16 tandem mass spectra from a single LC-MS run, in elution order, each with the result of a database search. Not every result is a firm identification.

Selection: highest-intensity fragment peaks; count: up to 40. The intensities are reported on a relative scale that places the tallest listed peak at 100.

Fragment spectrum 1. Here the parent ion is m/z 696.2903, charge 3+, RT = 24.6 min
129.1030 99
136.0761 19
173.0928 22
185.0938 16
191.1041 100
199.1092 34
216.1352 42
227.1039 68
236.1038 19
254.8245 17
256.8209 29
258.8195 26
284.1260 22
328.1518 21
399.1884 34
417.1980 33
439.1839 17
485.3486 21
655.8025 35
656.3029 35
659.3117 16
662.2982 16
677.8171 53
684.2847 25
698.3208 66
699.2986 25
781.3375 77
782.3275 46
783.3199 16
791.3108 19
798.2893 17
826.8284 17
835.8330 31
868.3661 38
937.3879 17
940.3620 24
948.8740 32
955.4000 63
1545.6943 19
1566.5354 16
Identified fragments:
191.1041: y2 +TA
439.1839: y4 +PE(na)
684.2847: y7 +SSA
781.3375: y8 +P
868.3661: y9 +S
955.4000: y10 +S
216.1352: b2 +SK
948.8740: b19^2
173.0928: y2-18
937.3879: y10-18
199.1092: b2-17
940.3620: b19-17^2
Possible peptides:
1. SKDQNSNDDGASSPSSAPETA with a sodium ion in place of a proton (+21.982 Da) (unlocalised) | possible

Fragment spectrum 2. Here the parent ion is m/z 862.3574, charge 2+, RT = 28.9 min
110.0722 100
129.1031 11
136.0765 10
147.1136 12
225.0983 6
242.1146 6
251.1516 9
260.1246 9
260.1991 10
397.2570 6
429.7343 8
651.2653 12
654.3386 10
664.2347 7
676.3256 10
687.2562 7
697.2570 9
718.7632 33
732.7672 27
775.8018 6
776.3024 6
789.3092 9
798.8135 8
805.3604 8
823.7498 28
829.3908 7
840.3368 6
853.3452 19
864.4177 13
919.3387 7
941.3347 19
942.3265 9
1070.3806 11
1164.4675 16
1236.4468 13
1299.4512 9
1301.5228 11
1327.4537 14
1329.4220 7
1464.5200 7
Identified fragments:
147.1136: y1 +K
260.1991: y2 +L
397.2570: y3 +H
654.3386: y5 +PC(cam)
805.3604: y6 +E(na)
1164.4675: y9 +DED
1301.5228: y10 +H
651.2653: y10^2
260.1246: b3 +TGT
919.3387: b8
1070.3806: b9 +E(na)
1327.4537: b11 +PC(cam)
664.2347: b11^2
1464.5200: b12 +H
732.7672: b12^2
789.3092: b13^2 +L
129.1031: y1-18
242.1146: b3-18
853.3452: parent-18^2
251.1516: internal HL
110.0722: imm H
136.0765: imm Y
Possible peptides:
1. TGTYHDEDEPC(cam)HLK with a sodium ion in place of a proton (+21.982 Da) (unlocalised) | probable

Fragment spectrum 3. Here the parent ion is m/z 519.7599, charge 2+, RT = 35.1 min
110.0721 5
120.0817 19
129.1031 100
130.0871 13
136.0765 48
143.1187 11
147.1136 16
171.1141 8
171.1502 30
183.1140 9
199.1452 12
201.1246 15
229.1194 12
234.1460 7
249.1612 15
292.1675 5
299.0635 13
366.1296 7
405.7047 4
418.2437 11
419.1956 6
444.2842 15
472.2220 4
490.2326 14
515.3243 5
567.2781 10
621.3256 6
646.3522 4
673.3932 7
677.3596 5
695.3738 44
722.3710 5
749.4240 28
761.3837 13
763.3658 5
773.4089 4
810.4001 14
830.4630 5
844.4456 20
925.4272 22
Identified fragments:
147.1136: y1 +K
673.3932: y6
810.4001: y7 +D(na)
405.7047: y7^2
925.4272: y8 +D
229.1194: b2 +LD
366.1296: b3 +D(na)
129.1031: y1-18
130.0871: y1-17
201.1246: a2
Possible peptides:
1. LDDPTQVTK with a sodium ion in place of a proton (+21.982 Da); the site is not settled | probable

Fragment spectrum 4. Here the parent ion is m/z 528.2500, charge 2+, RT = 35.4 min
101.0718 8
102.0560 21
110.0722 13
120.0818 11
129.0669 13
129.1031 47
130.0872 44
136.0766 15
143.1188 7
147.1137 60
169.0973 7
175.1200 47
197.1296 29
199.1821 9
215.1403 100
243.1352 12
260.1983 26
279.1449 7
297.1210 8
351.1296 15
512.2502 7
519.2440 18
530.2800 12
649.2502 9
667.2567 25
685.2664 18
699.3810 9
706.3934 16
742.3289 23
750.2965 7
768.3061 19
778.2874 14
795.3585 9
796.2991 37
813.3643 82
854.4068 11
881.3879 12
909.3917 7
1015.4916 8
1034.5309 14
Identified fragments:
147.1137: y1 +K
260.1983: y2 +I
742.3289: y6
813.3643: y7 +A
243.1352: b2 +EI
667.2567: b6
796.2991: b7 +E
909.3917: b8 +I
129.1031: y1-18
130.0872: y1-17
795.3585: y7-18
649.2502: b6-18
778.2874: b7-18
102.0560: a1
215.1403: a2
768.3061: a7
881.3879: a8
519.2440: parent-18^2
Possible peptides:
1. EIASEDEIK plus a sodium ion in place of a proton (+21.982 Da), site not determined | probable

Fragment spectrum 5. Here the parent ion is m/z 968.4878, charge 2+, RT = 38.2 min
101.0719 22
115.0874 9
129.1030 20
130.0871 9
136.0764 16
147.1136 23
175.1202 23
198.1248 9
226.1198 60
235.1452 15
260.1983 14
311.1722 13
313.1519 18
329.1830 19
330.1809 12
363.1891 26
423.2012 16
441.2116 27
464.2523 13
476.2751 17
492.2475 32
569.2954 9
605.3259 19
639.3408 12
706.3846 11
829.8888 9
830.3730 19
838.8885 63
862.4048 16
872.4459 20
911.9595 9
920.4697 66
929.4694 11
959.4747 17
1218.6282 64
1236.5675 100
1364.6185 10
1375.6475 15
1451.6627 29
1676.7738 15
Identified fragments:
147.1136: y1 +K
260.1983: y2 +I
1218.6282: y11
1676.7738: b16
838.8885: b16^2
129.1030: y1-18
130.0871: y1-17
829.8888: b16-18^2
830.3730: b16-17^2
959.4747: parent-18^2
311.1722: internal NLT-18
329.1830: internal NLT
Possible peptides:
1. VSSSN(deam)NKPTSNLTSEEIK | unlikely
2. VSSSNN(deam)KPTSNLTSEEIK | unlikely
Localization is not certain.

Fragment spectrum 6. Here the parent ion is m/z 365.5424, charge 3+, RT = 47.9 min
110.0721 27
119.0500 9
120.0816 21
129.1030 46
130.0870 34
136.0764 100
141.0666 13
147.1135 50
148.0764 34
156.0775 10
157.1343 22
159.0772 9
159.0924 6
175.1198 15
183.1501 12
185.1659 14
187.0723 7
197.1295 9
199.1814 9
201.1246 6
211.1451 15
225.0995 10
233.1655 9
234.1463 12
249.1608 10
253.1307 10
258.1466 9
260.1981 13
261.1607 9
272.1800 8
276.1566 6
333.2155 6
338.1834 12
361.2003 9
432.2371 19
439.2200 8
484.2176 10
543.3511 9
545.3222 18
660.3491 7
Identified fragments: -
Possible peptides: no confident match

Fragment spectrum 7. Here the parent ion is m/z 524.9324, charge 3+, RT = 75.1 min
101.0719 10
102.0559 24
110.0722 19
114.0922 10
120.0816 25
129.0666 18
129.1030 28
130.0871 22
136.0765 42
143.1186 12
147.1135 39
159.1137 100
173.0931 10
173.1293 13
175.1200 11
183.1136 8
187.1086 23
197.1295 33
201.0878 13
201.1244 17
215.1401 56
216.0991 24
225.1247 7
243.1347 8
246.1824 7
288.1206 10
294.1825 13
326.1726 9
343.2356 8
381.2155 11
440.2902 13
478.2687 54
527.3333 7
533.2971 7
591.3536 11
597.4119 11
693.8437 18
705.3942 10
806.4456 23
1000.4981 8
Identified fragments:
147.1135: y1 +K
246.1824: y2 +V
159.1137: y3^2 +A
533.2971: y5 +SE
693.8437: y14^2
187.1086: b2 +SV
129.1030: y1-18
130.0871: y1-17
288.1206: internal SEA
102.0559: imm E
Possible peptides:
1. SVAESVSSSALSEAVK with a sodium ion in place of a proton (+21.982 Da) (unlocalised) | possible

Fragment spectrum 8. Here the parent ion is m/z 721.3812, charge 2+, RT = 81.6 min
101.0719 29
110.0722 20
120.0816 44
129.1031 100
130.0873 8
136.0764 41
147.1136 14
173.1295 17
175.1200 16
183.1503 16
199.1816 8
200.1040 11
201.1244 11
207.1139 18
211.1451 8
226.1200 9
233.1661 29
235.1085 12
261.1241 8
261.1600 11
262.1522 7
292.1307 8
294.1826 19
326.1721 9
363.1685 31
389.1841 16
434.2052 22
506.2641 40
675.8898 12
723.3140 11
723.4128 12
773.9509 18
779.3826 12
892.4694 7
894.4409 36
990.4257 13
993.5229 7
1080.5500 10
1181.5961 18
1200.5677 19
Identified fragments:
175.1200: y1 +R
779.3826: y6
892.4694: y7 +I
993.5229: y8 +T
1080.5500: y9 +S
1181.5961: y10 +T
261.1600: b2 +FI
233.1661: a2
101.0719: imm Q
120.0816: imm F
Possible peptides:
1. FITSTINFQNTR | probable

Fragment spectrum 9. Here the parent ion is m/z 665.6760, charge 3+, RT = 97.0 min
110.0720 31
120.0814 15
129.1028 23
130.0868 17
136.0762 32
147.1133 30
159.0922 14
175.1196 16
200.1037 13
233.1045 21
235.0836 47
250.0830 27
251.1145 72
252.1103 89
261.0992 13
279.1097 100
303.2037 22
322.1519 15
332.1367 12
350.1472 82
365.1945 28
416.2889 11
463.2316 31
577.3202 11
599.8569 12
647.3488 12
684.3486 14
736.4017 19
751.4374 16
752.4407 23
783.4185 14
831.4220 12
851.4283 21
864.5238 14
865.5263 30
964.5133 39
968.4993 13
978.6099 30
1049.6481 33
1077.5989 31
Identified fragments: -
Possible peptides: no peptide assigned

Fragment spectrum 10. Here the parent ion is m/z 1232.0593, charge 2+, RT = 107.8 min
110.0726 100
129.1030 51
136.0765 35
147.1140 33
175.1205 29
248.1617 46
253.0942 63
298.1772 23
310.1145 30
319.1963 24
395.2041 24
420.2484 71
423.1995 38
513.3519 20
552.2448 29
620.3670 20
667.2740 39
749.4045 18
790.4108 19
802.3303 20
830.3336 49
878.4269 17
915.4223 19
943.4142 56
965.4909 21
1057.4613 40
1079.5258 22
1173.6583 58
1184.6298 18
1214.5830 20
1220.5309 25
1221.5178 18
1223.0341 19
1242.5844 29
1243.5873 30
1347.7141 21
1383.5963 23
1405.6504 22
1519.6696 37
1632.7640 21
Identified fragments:
147.1140: y1 +K
248.1617: y2 +T
319.1963: y3 +A
420.2484: y4 +T
620.3670: y6 +SI
749.4045: y7 +E
965.4909: y9 +SE
1079.5258: y10 +N
1242.5844: y11 +Y
1405.6504: y12 +Y
1519.6696: y13 +N
1632.7640: y14 +I
253.0942: b2 +HD
310.1145: b3 +G
423.1995: b4 +L
552.2448: b5 +E
667.2740: b6 +D
830.3336: b7 +Y
943.4142: b8 +I
1057.4613: b9 +N
1220.5309: b10 +Y
1383.5963: b11 +Y
129.1030: y1-18
395.2041: a4
915.4223: a8
1223.0341: parent-17^2
110.0726: imm H
136.0765: imm Y
1243.5873: y11+i
Possible peptides:
1. HDGLEDYINYYNSEESITATK as its M+1 isotope | confident

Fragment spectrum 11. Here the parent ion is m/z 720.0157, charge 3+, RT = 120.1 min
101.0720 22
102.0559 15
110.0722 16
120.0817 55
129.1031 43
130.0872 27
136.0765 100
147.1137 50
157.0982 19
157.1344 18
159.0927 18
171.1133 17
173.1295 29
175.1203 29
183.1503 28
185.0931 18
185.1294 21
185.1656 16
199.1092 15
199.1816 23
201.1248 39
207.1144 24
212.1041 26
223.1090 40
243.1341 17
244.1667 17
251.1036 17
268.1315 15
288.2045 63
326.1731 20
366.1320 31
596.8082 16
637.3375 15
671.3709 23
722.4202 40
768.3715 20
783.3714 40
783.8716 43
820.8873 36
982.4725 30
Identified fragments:
175.1203: y1 +R
288.2045: y2 +L
783.3714: y13^2
201.1248: b2 +LS
173.1295: a2
326.1731: internal DLP
366.1320: internal SYD
102.0559: imm E
120.0817: imm F
136.0765: imm Y
783.8716: y13^2+i
Possible peptides:
1. LSYDLPNAEEMTDKFDLR as its M+1 isotope | possible

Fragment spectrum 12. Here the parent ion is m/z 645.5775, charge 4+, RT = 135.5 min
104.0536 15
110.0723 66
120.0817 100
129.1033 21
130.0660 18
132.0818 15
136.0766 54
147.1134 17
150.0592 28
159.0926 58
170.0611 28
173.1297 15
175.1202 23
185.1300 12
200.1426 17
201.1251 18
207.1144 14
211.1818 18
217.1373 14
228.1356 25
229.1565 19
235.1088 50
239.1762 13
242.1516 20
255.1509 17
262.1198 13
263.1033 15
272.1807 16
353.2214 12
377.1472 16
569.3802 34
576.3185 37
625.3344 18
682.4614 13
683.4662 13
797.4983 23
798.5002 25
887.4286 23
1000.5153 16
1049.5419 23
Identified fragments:
175.1202: y1 +R
625.3344: y5
887.4286: y7 +FD
1000.5153: y8 +L
272.1807: a2
110.0723: imm H
120.0817: imm F
136.0766: imm Y
159.0926: imm W
Possible peptides:
1. WLESFTHTQIPTHLFDISYSR as its M+1 isotope | possible

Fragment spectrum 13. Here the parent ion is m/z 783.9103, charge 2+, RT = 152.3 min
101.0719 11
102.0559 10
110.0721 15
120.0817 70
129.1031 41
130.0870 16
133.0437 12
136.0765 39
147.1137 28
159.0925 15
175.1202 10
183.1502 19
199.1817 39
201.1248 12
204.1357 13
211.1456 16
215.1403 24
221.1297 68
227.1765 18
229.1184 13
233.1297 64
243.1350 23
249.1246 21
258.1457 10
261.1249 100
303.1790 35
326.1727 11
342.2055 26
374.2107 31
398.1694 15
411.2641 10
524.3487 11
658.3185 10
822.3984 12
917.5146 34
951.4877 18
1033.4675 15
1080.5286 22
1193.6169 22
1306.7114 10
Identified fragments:
147.1137: y1 +K
951.4877: y8
1080.5286: y9 +E
1193.6169: y10 +L
1306.7114: y11 +I
261.1249: b2 +PY
374.2107: b3 +I
129.1031: y1-18
130.0870: y1-17
258.1457: y2-18
233.1297: a2
199.1817: internal IL-28
215.1403: internal LE-28
227.1765: internal IL
243.1350: internal LE
102.0559: imm E
120.0817: imm F
136.0765: imm Y
Possible peptides:
1. PYILEAEKEAFEK | probable

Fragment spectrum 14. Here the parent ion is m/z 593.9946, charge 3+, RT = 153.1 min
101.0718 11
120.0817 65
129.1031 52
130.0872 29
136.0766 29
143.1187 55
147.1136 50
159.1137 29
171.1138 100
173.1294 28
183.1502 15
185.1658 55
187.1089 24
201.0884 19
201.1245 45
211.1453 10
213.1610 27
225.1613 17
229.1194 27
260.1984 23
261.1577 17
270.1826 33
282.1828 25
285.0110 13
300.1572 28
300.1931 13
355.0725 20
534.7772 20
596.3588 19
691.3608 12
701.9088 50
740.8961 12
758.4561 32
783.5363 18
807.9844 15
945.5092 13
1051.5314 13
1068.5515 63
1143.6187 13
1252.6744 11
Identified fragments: -
Possible peptides: no confident match

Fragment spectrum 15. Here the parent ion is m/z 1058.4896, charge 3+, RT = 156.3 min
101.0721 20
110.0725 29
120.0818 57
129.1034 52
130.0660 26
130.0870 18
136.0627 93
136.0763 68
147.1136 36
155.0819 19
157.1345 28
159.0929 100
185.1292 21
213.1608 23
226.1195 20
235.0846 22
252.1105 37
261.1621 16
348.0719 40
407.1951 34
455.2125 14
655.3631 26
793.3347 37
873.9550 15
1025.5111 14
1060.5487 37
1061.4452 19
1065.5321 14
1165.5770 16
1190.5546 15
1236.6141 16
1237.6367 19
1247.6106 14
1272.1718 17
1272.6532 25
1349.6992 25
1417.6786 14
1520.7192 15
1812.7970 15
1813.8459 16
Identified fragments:
147.1136: y1 +K
1247.6106: y10
1520.7192: y12 +SW
1190.5546: y19^2
252.1105: b2 +NH
793.3347: b7
1061.4452: b10 +PGN
129.1034: y1-18
130.0870: y1-17
235.0846: b2-17
155.0819: internal PG
110.0725: imm H
120.0818: imm F
136.0763: imm Y
159.0929: imm W
Possible peptides:
1. NHGSSFYPGNWLYESWSENDLKDWLK as its M+1 isotope | possible

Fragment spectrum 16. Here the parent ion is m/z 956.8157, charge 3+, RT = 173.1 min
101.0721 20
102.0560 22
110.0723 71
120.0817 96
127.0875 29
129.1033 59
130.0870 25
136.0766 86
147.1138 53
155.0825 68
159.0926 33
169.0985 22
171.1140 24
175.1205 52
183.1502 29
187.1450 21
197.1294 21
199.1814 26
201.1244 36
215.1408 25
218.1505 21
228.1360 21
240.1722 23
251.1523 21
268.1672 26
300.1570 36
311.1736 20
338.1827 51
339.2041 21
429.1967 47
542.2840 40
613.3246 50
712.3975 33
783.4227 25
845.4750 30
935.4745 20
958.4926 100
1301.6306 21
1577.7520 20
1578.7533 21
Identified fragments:
147.1138: y1 +K
218.1505: y2 +A
155.0825: b2 +GP
268.1672: b3 +I
339.2041: b4 +A
129.1033: y1-18
130.0870: y1-17
201.1244: y2-17
127.0875: a2
240.1722: a3
300.1570: internal ELG
102.0560: imm E
110.0723: imm H
120.0817: imm F
136.0766: imm Y
Possible peptides:
1. GPIATADLVVAHDGFTAGAELGYDISSAK with a sodium ion in place of a proton (+21.982 Da); the site is not settled | unlikely
2. GQLGRYGLSGEAQTAQM(ox)ATLSEGQRSR | unlikely
Another sequence also explains some of the peaks.

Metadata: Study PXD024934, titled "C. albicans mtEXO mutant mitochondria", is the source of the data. Species sampled: Candida albicans. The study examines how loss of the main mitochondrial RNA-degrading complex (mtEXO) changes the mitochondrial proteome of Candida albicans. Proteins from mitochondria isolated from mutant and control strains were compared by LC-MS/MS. Sample details: material: isolated mitochondria; extract: FASP trypsin digest. Peptides were generated by digestion with trypsin. Precursors were fragmented using HCD; instrument: LTQ Orbitrap Elite.